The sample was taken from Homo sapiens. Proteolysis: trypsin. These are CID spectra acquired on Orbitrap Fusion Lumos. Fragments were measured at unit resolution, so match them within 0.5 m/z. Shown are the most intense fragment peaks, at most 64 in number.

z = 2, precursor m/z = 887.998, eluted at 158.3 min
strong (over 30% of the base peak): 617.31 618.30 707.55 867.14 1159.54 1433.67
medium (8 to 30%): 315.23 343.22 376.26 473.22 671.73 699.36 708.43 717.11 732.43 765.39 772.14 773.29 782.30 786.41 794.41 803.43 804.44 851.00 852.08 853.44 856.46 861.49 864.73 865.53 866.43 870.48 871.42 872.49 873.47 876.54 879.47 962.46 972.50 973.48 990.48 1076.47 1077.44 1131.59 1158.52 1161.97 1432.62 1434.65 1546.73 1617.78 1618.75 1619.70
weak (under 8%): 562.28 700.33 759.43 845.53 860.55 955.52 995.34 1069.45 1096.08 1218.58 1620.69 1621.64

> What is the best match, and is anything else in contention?
  (+229.16)-LPTSASWWPSGK(+229.16)	0.99

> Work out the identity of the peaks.
376.26	y1
617.31	y4
803.43	y5
1076.47	y7
1432.62	y11
717.11	y11^2
343.22	b1
699.36	b5
786.41	b6
972.50	b7
1158.52	b8
955.52	b7-17
315.23	a1
618.30	y4 M+1
700.33	b5 M+1

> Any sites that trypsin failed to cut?
None were missed.

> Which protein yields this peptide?
GRIP and coiled-coil domain-containing protein 1 (GCC1, Q96CN9), residues 763 to 774.

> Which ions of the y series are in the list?
y1, y4, y5, y7 and y11.